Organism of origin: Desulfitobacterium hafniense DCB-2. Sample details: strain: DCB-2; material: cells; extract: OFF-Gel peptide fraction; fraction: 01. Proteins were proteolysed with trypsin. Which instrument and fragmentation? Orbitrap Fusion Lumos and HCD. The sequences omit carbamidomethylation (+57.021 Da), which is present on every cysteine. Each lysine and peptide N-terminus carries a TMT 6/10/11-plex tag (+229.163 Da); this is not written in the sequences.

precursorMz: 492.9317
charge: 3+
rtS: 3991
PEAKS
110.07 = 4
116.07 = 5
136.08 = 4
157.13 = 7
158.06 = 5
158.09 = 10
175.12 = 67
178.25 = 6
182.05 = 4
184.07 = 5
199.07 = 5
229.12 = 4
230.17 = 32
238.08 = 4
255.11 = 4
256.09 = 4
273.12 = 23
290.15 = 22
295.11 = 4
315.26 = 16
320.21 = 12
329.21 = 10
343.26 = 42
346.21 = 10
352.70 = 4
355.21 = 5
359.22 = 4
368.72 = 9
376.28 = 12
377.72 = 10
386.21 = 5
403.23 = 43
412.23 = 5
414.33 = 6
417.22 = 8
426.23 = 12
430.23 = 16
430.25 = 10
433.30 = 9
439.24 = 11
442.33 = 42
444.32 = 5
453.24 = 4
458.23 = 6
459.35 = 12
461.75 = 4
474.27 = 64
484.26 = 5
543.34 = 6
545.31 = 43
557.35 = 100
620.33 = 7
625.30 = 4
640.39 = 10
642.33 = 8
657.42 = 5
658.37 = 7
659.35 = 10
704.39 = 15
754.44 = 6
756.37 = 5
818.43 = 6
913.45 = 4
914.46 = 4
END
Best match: IVDM[+15.9949]NNAAIDR
Probability: 99%
PTMs: oxidation on M4 | Matched intensity: 67% | Backbone bonds with an ion: 10 of 10 | Species: Desulfitobacterium hafniense | Precursor neutral mass: 1475.773 Da | Specificity: one end was not made by the enzyme | Order taken from the database: none
Peak annotations:
- 175.12: y1 +R
- 290.15: y2 +D
- 403.23: y3 +I
- 474.27: y4 +A
- 545.31: y5 +A
- 659.35: y6 +N
- 343.26: b1 +I
- 442.33: b2 +V
- 557.35: b3 +D
- 704.39: b4 +M[+15.9949]
- 818.43: b5 +N
- 158.09: y1-NH3
- 273.12: y2-NH3
- 386.21: y3-NH3
- 642.33: y6-NH3
- 756.37: y7-NH3
- 640.39: b4-CH4SO
- 754.44: b5-CH4SO
- 315.26: a1
- 414.33: a2
- 229.12: int ID
- 230.17: tag ion